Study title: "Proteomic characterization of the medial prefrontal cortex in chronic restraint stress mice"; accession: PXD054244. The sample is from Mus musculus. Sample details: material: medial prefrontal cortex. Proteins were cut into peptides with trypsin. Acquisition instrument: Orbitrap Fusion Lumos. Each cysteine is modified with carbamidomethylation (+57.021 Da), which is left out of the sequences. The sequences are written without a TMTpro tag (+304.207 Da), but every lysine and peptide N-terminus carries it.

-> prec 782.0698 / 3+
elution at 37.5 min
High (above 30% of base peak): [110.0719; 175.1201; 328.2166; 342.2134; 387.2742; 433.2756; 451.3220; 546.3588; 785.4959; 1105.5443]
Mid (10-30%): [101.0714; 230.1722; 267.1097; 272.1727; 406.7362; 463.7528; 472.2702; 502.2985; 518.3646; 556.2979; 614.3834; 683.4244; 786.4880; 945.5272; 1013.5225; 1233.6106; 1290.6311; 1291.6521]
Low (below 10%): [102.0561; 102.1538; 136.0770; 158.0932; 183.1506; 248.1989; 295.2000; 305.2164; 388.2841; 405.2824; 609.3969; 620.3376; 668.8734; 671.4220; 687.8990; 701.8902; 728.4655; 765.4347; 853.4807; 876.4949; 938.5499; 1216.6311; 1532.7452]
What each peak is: [(101.0714, "Imm-Q"), (102.0561, "Imm-E"), (110.0719, "Imm-H"), (158.0932, "y1-17"), (175.1201, "y1"), (267.1097, "HE internal"), (305.2164, "intact tag"), (342.2134, "b3(2+)"), (387.2742, "y3"), (405.2824, "a1"), (406.7362, "b4(2+)"), (433.2756, "b1"), (463.7528, "b5(2+)"), (502.2985, "y4"), (518.3646, "a2"), (546.3588, "b2"), (556.2979, "b7(2+)"), (620.3376, "b8(2+)"), (683.4244, "b3"), (728.4655, "y6"), (785.4959, "y7"), (945.5272, "y8"), (1105.5443, "y9"), (1233.6106, "y10"), (1290.6311, "y11"), (1532.7452, "y13")]
Call: QIHENQGQCCGLIDLVR
Reliability: firm, 99%
Chemical formula: C91[13C]7H163N29[15N]2O31S2
Calculated monoisotopic mass: 2343.1748 Da
Matched intensity: 70%
Bonds covered: 14 of 16
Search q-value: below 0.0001
Source protein: Nesprin-1 (Syne1, Q6ZWR6)
Protein positions: 2071-2087
Protein's organism: Mus musculus
Precursor neutral mass: 2343.188 Da